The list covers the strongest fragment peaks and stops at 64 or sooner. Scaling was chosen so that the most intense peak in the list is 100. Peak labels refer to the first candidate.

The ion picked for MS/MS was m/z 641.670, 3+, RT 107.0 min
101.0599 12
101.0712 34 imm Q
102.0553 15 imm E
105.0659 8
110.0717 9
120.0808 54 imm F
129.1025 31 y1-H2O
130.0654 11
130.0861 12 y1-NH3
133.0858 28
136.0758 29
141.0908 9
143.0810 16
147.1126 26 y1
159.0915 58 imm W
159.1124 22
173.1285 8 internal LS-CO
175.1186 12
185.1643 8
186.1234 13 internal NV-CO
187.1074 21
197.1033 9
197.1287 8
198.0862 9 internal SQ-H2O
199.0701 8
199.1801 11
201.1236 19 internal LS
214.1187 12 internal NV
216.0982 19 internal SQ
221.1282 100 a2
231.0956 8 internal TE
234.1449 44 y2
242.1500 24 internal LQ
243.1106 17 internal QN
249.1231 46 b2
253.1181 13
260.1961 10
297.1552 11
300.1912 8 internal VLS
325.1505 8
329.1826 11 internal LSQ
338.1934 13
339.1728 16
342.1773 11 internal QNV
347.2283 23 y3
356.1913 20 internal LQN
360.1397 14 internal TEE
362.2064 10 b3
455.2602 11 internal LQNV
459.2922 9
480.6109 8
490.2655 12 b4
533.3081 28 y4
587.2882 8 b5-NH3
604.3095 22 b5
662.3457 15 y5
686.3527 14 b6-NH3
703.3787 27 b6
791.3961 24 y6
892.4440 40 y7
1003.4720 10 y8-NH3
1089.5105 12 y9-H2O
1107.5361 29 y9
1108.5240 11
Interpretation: TFLQNVLSQTEEWLSK, probability 0.99
Mods: none
Formula: C87H135N21O28
Theoretical neutral mass: 1921.9785 Da
Intensity explained: 74%
Bond coverage: 13 of 15
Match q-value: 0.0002
Species: Drosophila melanogaster
Neutral mass: 1921.988 Da
Residues the ladder does not order: T1-F2, S8-Q9

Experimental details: The specimen is from Drosophila melanogaster. Enzyme: trypsin. The spectra come from Q Exactive, and fragmentation was by HCD.